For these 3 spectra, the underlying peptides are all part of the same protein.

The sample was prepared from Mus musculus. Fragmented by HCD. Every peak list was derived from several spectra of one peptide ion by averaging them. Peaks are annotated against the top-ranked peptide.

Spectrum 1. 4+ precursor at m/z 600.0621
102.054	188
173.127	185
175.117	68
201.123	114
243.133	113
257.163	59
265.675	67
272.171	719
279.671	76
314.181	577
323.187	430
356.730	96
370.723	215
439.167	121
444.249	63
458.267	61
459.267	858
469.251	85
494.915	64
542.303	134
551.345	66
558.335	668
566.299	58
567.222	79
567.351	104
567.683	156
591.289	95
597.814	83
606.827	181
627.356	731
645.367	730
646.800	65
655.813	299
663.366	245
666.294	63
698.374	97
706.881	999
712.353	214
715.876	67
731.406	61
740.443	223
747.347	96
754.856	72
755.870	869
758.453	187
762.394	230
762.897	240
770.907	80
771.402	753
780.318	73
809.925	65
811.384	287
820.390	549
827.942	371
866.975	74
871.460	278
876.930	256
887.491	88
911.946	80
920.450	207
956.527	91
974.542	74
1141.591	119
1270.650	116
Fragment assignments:
- 102.054: E immonium
- 173.127: SL-CO internal
- 175.117: y1
- 201.123: SL internal
- 243.133: LE internal
- 272.171: y2
- 439.167: y3
- 459.267: b3
- 469.251: y4-H3PO4
- 542.303: y8-H3PO4^2+
- 558.335: b4
- 567.222: y4
- 591.289: y8^2+
- 606.827: y9-H3PO4^2+
- 627.356: b5-H2O
- 645.367: b5
- 646.800: y9-H2O^2+
- 655.813: y9^2+
- 663.366: y10-H3PO4^2+
- 666.294: y5
- 706.881: y11-H3PO4^2+
- 712.353: y10^2+
- 740.443: b6-H2O
- 755.870: y11^2+
- 758.453: b6
- 771.402: y12-H3PO4^2+
- 820.390: y12^2+
- 827.942: y13-H3PO4^2+
- 871.460: y14-H3PO4^2+
- 876.930: y13^2+
- 887.491: b7
- 920.450: y14^2+
Leading candidate: (itraq4)-VSQVSLESLEK(itraq4)ENVQS(ph)PR
Assignment confidence: firm, 99%
Other possibilities: none

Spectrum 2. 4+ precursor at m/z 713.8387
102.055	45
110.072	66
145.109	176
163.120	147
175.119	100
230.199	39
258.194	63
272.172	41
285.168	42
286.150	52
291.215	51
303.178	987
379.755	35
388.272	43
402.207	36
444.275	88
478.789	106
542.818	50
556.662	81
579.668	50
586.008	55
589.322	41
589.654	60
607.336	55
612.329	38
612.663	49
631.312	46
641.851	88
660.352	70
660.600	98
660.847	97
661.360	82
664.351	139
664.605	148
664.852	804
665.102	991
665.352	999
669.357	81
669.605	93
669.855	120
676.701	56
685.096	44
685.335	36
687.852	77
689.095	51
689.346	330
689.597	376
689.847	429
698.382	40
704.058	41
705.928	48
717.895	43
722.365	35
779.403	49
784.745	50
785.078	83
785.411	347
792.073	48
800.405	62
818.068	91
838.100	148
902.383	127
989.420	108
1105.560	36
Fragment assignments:
- 102.055: E immonium
- 145.109: whole tag
- 175.119: y1
- 230.199: a1
- 258.194: b1
- 285.168: y2-H2O
- 286.150: y2-NH3
- 303.178: y2
- 379.755: b4^2+
- 444.275: b5^2+
- 478.789: b6-H3PO4^2+
- 542.818: b7-H3PO4^2+
- 607.336: b8-H3PO4^2+
- 631.312: y9^2+
- 687.852: y10^2+
- 689.346: precursor-H3PO4^4+
- 689.597: precursor-H3PO4^4+ M+1
- 689.847: precursor-H3PO4^4+ M+2
- 722.365: y11-H3PO4^2+
- 902.383: y7
- 989.420: y8
Leading candidate: (itraq4)-LVEK(itraq4)ES(ph)QES(ph)LK(itraq4)SPEEEDQR
Assignment confidence: firm, 98%
Other possibilities: none

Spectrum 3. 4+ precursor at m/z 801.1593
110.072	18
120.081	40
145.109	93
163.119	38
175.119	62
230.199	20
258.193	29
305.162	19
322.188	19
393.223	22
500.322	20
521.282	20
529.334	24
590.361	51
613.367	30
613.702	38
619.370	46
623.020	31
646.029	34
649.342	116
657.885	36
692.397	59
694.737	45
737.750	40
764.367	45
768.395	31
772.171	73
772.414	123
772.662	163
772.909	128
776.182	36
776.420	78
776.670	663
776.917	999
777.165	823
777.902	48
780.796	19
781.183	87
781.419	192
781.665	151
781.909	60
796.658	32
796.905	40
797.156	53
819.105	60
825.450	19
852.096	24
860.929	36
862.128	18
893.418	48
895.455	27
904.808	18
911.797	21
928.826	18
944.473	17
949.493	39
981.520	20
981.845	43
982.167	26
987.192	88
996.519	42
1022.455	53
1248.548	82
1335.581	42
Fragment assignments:
- 120.081: F immonium
- 145.109: whole tag
- 175.119: y1
- 230.199: a1
- 258.193: b1
- 305.162: y2-NH3
- 322.188: y2
- 393.223: y3
- 500.322: b3
- 521.282: y4
- 529.334: b6^2+
- 623.020: b11^3+
- 649.342: y5
- 657.885: b8^2+
- 692.397: b9-H3PO4^2+
- 764.367: y6
- 776.670: precursor-H3PO4^4+
- 776.917: precursor-H3PO4^4+ M+1
- 777.165: precursor-H3PO4^4+ M+2
- 796.658: precursor-H2O^4+
- 796.905: precursor-NH3^4+
- 797.156: precursor-NH3^4+ M+1
- 860.929: y13^2+
- 893.418: y7
- 895.455: y14-H3PO4^2+
- 1022.455: y8
- 1248.548: y10
- 1335.581: y11
Leading candidate: (itraq4)-LIEK(itraq4)ERQES(ph)LK(itraq4)SPEEEDQQAFR
Assignment confidence: good, 95%
Other possibilities: none

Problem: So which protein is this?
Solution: Nestin (Nes, Q6P5H2).